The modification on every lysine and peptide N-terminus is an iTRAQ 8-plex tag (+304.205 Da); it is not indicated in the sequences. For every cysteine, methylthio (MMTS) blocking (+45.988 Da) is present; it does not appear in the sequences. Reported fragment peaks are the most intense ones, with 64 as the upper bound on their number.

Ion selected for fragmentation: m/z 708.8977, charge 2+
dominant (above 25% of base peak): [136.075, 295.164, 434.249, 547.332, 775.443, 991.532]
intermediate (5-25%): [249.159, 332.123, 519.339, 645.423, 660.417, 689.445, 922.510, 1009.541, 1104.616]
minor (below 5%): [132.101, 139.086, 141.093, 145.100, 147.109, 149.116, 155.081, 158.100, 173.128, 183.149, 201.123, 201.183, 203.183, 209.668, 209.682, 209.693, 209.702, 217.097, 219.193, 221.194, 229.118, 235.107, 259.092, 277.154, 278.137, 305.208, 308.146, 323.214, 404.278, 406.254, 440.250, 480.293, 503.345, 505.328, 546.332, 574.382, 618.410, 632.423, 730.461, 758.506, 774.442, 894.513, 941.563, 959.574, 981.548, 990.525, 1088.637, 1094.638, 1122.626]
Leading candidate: ELLDFSIYL
Confidence: confident
Calculated mass: 1415.7855 Da | Precursor neutral mass: 1415.781 Da | Cleavage: one end was not made by the enzyme | Order not shown by the fragments: none
Matched peaks:
- y1, 132.101
- Imm-Y, 136.075
- internal SI-28, 173.128
- internal SI, 201.123
- internal FS-18, 217.097
- internal LD, 229.118
- internal FS, 235.107
- y2-18, 277.154
- y2, 295.164
- tag ion, 305.208
- a1, 406.254
- b1, 434.249
- a2, 519.339
- b2, 547.332
- a3, 632.423
- b3, 660.417
- b4, 775.443
- a5, 894.513
- b5, 922.510
- a6, 981.548
- b6-18, 991.532
- b6, 1009.541
- b7-18, 1104.616
- b7, 1122.626

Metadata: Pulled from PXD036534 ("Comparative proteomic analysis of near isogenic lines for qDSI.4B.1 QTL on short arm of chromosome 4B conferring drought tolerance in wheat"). The material is from Triticum aestivum. Sample details: strain: near-isogenic line pair qDSI.4B.1-8; material: flag leaf; time: 7 days after anthesis; fraction: 8. The proteins underwent trypsin digestion. Instrument used: Q Exactive HF.